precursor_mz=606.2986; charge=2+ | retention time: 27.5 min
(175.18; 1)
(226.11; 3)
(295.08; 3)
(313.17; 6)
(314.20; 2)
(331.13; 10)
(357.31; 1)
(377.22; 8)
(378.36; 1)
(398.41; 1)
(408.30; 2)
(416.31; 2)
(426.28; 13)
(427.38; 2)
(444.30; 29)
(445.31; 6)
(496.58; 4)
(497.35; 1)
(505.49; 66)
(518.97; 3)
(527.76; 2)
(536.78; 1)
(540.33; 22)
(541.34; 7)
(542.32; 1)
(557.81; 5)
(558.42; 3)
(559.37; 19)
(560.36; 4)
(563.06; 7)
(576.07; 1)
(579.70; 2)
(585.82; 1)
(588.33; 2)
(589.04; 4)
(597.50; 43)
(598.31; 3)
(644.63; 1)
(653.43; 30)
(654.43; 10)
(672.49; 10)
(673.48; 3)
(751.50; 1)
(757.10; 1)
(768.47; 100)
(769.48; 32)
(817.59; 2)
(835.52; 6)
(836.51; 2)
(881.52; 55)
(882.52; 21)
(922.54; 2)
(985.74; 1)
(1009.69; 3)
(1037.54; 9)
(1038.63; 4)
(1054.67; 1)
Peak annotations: 313.17 = b3-H2O; 331.13 = b3; 377.22 = y3; 378.36 = y3 M+1; 416.31 = a4; 426.28 = b4-H2O; 444.30 = b4; 445.31 = b4 M+1; 505.49 = y8++; 540.33 = y4; 559.37 = b5; 560.36 = b5 M+1; 563.06 = y9++; 597.50 = parent-H2O++; 653.43 = y5; 672.49 = b6; 673.48 = b6 M+1; 768.47 = y6; 769.48 = y6 M+1; 835.52 = b7; 836.51 = b7 M+1; 881.52 = y7; 882.52 = y7 M+1; 922.54 = b8; 1009.69 = y8; 1037.54 = b9; 1038.63 = b9 M+1
First choice: SDKIDLYSDR
Match confidence: 65%
Other possibilities: SDKIDIYSDR, 35%

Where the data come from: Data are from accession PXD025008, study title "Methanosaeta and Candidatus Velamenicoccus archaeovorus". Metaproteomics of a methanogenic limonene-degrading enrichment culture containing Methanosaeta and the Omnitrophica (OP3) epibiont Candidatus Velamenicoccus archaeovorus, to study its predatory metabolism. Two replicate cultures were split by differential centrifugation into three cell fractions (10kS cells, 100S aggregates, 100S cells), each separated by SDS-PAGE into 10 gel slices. Experimental condition: run type: fraction series; organism: Methanosaeta and Candidatus Velamenicoccus archaeovorus (enrichment culture); material: cells; medium: methanogenic medium with limonene as carbon source; fraction: gel slice 10. The enzyme used for digestion was trypsin. The instrument was LTQ Orbitrap Velos, and the fragmentation method was CID. Fragment masses are of low resolution, good to about 0.5 m/z.